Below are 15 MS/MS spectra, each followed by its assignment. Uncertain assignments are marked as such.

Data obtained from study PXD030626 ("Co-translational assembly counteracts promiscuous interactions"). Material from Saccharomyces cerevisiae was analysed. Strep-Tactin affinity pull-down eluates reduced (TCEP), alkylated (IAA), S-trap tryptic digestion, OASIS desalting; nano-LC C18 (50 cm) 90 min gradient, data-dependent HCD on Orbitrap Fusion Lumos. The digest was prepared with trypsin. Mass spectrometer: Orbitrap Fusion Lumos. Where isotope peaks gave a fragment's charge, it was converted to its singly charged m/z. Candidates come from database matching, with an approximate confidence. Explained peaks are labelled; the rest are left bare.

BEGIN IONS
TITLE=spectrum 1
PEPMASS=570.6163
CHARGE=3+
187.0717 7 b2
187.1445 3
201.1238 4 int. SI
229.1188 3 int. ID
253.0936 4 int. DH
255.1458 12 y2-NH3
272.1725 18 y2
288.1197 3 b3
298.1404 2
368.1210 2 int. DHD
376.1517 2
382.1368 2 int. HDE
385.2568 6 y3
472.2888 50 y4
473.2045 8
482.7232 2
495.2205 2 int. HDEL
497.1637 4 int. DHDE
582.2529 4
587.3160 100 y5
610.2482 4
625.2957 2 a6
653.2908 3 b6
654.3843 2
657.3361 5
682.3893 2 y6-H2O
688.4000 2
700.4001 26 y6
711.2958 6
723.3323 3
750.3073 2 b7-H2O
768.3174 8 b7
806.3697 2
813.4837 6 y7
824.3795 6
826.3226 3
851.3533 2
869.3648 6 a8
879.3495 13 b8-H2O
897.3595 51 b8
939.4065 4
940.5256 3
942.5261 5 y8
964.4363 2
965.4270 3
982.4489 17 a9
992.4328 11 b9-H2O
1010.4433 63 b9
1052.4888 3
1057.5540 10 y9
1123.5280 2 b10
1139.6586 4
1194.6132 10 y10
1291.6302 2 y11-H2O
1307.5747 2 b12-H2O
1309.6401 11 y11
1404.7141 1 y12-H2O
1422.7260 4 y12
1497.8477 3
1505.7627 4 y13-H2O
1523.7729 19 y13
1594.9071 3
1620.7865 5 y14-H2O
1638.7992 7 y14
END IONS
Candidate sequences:
  ADTIDHDELIDSIPR	near certain, 99%
Chemical formula: C72H116N20O28
Explained intensity: 87%
Protein match: Nucleoporin NUP49/NSP49 (NUP49, Q02199)
Location: 296-310
Stretches of unproven order: P14-R15

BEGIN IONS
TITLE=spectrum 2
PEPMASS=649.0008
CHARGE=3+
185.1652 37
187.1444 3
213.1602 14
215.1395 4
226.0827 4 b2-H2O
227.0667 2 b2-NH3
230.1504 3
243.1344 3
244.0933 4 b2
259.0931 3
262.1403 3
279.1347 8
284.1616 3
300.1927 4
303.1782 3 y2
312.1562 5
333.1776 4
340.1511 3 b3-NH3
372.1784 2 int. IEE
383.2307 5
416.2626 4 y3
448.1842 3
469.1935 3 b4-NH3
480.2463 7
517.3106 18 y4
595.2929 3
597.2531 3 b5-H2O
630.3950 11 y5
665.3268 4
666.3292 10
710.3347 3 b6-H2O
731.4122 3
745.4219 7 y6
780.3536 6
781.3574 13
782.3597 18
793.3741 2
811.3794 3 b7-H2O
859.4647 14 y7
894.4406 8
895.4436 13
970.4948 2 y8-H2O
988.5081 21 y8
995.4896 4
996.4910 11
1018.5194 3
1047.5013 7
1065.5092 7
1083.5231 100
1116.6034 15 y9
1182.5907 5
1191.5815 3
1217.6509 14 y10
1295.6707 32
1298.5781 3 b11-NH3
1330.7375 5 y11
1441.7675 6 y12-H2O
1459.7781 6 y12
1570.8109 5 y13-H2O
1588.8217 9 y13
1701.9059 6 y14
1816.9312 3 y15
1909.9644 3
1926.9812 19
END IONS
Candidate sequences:
  QDIEELTKENDITIQR	near certain, 99%
Chemical formula: C81H137N23O32
Explained intensity: 33%
Protein match: Vacuolar protein sorting-associated protein 1 (VPS1, P21576)
Location: 668-683
Stretches of unproven order: Q15-R16

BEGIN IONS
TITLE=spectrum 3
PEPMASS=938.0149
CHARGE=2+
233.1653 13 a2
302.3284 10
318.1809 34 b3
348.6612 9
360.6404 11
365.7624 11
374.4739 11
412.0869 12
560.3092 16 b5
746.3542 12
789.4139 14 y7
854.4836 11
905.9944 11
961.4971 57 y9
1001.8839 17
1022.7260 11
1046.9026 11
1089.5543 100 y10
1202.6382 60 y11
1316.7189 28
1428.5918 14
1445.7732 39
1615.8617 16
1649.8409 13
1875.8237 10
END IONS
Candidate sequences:
  IFGLELIQTALEISGDR	very likely, 90%
Chemical formula: C84H139N21O27
Explained intensity: 53%
Protein match: ARF guanine-nucleotide exchange factor 2 (GEA2, P39993)
Location: 357-373
Stretches of unproven order: I1-G3, L4-E5, T9-A10, L11-R17

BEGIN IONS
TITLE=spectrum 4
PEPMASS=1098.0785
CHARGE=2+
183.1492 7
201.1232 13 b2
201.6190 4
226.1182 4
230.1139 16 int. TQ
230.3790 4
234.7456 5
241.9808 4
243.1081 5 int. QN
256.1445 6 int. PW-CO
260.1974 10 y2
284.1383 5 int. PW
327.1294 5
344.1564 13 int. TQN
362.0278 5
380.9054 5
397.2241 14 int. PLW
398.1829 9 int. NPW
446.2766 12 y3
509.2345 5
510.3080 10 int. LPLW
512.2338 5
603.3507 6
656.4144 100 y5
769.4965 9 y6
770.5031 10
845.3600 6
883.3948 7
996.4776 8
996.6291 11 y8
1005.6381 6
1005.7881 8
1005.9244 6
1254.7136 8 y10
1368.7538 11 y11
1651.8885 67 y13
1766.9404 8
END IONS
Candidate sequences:
  SITQNPWNEENLLPLWLK	near certain, 99%
Chemical formula: C102H155N25O29
Explained intensity: 73%
Protein match: U3 small nucleolar RNA-associated protein 9 (UTP9, P38882)
Location: 440-457
Stretches of unproven order: S1-I2, T3-N5, P6-W7, N11-L12, P14-L15, L17-K18

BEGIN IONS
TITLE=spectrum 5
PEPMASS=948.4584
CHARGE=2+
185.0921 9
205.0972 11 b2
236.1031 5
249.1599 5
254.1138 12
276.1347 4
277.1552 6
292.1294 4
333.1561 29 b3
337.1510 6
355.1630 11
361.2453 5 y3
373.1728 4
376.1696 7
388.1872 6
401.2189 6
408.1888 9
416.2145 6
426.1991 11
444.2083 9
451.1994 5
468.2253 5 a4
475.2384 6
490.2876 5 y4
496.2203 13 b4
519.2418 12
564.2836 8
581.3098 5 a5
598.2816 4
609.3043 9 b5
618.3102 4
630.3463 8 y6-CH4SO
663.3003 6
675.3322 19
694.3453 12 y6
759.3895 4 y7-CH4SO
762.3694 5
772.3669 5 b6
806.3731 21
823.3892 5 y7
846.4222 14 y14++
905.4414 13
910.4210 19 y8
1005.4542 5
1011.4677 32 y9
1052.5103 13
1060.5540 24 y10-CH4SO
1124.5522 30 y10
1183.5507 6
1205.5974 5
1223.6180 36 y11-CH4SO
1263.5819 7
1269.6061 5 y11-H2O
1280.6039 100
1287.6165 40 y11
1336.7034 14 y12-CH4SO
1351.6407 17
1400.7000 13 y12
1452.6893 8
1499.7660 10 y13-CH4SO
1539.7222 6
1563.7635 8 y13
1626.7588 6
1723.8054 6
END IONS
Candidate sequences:
  GFQYLYLTSEGM(ox)ETLK	near certain, 99%
Chemical formula: C86H130N18O28S
Explained intensity: 47%
Protein match: Acetyl-CoA carboxylase (ACC1, Q00955)
Location: 1652-1667
Stretches of unproven order: G1-F2, G11-M12, T14-K16

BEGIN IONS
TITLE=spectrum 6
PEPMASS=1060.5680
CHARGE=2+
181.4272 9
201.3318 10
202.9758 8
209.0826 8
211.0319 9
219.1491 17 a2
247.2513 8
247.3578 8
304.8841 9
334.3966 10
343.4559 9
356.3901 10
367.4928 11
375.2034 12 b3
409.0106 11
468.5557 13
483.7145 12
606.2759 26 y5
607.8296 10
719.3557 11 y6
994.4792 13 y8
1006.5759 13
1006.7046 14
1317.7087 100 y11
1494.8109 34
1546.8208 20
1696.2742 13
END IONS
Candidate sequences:
  FVQSLDLPLLQFISNEEK	very likely, 90%
Chemical formula: C98H154N22O30
Explained intensity: 42%
Protein match: DNA primase large subunit (PRI2, P20457)
Location: 171-188
Stretches of unproven order: F1-Q3, S4-L7, P8-L10, Q11-F12, S14-K18

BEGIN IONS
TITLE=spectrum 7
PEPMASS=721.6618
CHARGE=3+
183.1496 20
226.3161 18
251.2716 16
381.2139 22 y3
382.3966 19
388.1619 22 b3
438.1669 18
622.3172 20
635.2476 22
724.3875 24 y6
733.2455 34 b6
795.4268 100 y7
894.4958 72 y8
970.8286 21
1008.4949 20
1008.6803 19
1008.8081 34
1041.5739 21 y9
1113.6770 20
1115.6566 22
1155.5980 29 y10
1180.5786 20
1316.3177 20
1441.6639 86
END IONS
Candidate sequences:
  MQQDDDFQNFVATLESFK	very likely, 90%
Chemical formula: C95H139N23O33S
Explained intensity: 45%
Protein match: Protein NRD1 (NRD1, P53617)
Location: 1-18
Stretches of unproven order: M1-Q3, F7-Q8, T13-E15, S16-K18

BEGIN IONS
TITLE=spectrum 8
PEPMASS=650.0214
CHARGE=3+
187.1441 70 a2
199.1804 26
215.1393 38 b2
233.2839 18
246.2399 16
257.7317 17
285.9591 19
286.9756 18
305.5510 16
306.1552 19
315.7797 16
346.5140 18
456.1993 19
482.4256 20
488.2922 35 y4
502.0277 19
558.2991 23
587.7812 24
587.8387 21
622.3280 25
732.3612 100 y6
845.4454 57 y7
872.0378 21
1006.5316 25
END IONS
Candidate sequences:
  TILDVFPGFLLDEPMLK	very likely, 90%
Chemical formula: C93H146N18O25S
Explained intensity: 44%
Protein match: GTPase-activating protein BEM2/IPL2 (BEM2, P39960)
Location: 512-528
Stretches of unproven order: T1-I2, L3-L10, D12-E13, P14-K17

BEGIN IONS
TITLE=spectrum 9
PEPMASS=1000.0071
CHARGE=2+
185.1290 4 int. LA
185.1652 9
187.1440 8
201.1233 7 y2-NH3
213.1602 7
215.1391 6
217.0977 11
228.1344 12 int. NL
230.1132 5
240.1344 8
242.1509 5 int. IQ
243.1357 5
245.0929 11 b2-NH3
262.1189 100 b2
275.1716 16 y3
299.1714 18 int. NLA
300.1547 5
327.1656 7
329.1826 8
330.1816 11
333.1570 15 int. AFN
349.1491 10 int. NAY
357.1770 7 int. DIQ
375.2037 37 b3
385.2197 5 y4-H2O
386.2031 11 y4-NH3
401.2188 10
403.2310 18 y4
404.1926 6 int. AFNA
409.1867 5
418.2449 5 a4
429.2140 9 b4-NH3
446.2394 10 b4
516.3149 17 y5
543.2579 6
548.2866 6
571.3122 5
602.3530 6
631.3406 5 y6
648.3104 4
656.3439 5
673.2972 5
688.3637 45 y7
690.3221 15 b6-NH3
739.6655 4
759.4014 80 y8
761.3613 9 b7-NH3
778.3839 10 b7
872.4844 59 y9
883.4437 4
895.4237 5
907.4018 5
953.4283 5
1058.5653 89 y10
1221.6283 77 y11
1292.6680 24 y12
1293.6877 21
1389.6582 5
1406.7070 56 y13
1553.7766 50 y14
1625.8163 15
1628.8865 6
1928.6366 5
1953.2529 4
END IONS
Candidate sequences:
  FNLAFNAYWIAGDIQGAK	near certain, 99%
Chemical formula: C95H135N23O25
Explained intensity: 79%
Protein match: Coatomer subunit beta' (SEC27, P41811)
Location: 739-756
Stretches of unproven order: F1-N2, G16-K18

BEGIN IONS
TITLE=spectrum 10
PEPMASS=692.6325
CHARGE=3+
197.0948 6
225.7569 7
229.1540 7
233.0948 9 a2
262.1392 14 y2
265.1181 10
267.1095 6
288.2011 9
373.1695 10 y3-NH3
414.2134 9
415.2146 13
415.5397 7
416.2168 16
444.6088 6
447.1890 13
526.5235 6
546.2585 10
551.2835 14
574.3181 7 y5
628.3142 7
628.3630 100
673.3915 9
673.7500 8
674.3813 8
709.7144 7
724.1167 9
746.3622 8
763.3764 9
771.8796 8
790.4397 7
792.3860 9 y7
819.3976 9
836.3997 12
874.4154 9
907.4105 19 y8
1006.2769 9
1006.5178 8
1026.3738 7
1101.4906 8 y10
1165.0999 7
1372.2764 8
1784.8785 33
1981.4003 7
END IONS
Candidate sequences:
  MEEHM(ox)STLGHDMSALQDK	toss-up, 60%
  M(ox)EEHMSTLGHDMSALQDK	long shot, 30%
The fragments leave the site open.
Protein match: Nucleolar GTP-binding protein 1 (NOG1, Q02892)
Location: 531-548

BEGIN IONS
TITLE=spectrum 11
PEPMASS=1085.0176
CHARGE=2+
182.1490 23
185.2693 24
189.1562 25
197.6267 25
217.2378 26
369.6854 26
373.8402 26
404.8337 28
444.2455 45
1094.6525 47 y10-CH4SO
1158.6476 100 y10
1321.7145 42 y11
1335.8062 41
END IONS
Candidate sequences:
  DSDSNESLYPLALLM(ox)DELK	toss-up, 60%

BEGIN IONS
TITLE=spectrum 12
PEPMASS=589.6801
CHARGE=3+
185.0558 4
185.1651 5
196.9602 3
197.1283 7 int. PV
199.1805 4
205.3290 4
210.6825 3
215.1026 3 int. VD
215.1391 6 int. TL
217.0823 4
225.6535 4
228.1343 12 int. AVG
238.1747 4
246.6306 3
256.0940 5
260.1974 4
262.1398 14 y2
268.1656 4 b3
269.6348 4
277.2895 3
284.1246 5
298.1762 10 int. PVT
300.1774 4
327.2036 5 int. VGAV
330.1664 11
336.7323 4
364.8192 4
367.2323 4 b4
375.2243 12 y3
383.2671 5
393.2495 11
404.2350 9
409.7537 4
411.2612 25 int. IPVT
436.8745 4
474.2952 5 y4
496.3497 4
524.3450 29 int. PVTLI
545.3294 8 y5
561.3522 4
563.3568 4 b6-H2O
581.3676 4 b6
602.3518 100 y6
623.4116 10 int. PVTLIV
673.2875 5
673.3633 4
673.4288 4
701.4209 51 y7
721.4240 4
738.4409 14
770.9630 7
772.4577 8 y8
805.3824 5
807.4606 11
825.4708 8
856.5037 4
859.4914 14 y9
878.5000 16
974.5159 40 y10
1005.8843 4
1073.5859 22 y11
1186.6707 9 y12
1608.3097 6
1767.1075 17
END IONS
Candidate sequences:
  GIPVTLIVDSAVGAVIDK	near certain, 99%
Chemical formula: C80H139N19O25
Explained intensity: 64%
Protein match: Translation initiation factor eIF2B subunit alpha (GCN3, P14741)
Location: 173-190
Stretches of unproven order: G1-P3, T5-L6, D17-K18

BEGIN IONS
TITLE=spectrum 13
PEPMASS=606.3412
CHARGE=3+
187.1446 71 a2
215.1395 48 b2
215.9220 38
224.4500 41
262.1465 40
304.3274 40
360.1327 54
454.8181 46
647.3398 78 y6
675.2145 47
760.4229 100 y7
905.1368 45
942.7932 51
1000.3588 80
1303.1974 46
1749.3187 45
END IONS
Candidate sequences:
  TIILAAMETILSNLDAK	toss-up, 60%

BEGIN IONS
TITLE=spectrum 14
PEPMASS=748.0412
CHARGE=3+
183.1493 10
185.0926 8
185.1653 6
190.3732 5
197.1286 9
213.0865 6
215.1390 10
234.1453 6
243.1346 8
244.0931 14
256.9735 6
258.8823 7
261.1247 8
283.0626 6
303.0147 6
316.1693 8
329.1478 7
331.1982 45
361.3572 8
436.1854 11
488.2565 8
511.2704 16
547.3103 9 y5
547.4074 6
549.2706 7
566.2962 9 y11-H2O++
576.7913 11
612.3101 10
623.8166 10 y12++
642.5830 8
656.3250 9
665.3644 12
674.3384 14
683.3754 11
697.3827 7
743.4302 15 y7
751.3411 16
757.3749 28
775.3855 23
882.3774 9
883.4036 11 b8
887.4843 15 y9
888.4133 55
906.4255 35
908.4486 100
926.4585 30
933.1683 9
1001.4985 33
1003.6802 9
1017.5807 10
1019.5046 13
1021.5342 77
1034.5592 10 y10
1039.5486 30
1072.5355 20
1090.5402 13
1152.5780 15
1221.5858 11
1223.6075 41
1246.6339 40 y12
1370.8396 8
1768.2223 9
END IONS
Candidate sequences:
  HALPFEGMLPDFGSPVIEGTK	likely, 65%

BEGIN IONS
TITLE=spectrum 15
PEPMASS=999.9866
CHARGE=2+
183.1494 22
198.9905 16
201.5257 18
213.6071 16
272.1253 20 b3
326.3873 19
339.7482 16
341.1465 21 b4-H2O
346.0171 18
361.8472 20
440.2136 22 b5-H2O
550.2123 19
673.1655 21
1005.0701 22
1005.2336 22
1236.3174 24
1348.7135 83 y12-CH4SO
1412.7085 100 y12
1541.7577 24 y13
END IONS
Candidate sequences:
  SPSSVEPVADM(ox)LMGLFFR	long shot, 30%
  SPSSVEPVADMLM(ox)GLFFR	long shot, 25%
The fragments leave the site open.